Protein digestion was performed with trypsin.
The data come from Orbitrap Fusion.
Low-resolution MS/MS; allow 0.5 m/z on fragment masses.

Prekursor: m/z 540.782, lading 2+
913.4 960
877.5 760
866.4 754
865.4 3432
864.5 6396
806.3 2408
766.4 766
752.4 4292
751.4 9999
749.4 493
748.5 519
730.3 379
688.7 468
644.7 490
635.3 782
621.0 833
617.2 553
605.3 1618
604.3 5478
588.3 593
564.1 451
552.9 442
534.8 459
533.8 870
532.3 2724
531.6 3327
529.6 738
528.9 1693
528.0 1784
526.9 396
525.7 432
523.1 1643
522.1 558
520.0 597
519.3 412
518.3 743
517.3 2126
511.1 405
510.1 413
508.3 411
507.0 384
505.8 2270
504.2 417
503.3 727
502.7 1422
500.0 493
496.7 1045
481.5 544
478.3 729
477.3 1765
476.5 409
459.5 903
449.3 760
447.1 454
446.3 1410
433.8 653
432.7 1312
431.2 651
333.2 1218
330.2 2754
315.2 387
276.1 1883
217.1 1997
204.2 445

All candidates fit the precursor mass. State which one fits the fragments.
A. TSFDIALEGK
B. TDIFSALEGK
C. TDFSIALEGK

B, which is TDIFSALEGK. The b and y ions that match come to 10 for A, 15 for B and 12 for C.

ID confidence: 99%
Peak assignments: 204.2 y2, 217.1 b2, 315.2 y3-H2O, 330.2 b3, 333.2 y3, 432.7 y8++, 446.3 y4, 447.1 y4 M+1, 449.3 a4, 477.3 b4, 478.3 b4 M+1, 517.3 y5, 518.3 y5 M+1, 531.6 precursor-H2O++, 604.3 y6, 605.3 y6 M+1, 617.2 b6-H2O, 635.3 b6, 730.3 b7-H2O, 748.5 b7, 751.4 y7, 752.4 y7 M+1, 864.5 y8, 865.4 y8 M+1, 877.5 b8